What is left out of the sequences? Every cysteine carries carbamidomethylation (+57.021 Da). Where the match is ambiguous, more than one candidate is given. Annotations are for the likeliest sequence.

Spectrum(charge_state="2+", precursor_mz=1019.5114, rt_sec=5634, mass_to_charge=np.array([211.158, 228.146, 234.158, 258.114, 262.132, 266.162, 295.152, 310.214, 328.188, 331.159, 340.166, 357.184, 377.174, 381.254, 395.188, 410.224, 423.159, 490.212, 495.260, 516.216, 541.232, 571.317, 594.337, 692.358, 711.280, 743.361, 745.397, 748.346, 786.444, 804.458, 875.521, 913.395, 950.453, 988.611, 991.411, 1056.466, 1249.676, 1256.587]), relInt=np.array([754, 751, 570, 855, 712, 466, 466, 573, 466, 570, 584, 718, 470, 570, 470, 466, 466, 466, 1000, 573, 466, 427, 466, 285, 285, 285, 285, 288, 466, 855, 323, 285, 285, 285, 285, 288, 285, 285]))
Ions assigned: 228.146 b(2); 234.158 y(2); 310.214 int. PLV; 331.159 y(3)-NH3; 340.166 b(3)-NH3; 357.184 b(3); 381.254 int. APLV; 495.260 y(4); 541.232 b(5)-H2O; 594.337 y(5); 786.444 y(7)-H2O; 804.458 y(7); 875.521 y(8); 988.611 y(9); 1249.676 y(11)
Proposed peptide: NLEDSMVNFLAPLVFNSK
Match confidence: 0.90
Modifications: none
Molecular formula: C92H144N22O28S
Calculated mass: 2037.0241 Da
Mass error: -7.8 ppm
Matched intensity: 46%
Protein: Flagellar assembly factor FliW 1 (fliW1, O25769)
Protein positions: 84-101
Species: Helicobacter pylori
Precursor neutral mass: 2037.008 Da

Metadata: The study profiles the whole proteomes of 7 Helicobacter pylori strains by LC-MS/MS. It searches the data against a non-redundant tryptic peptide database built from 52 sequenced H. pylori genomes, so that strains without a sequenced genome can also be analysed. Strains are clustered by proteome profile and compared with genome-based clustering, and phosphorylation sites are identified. Protease: trypsin.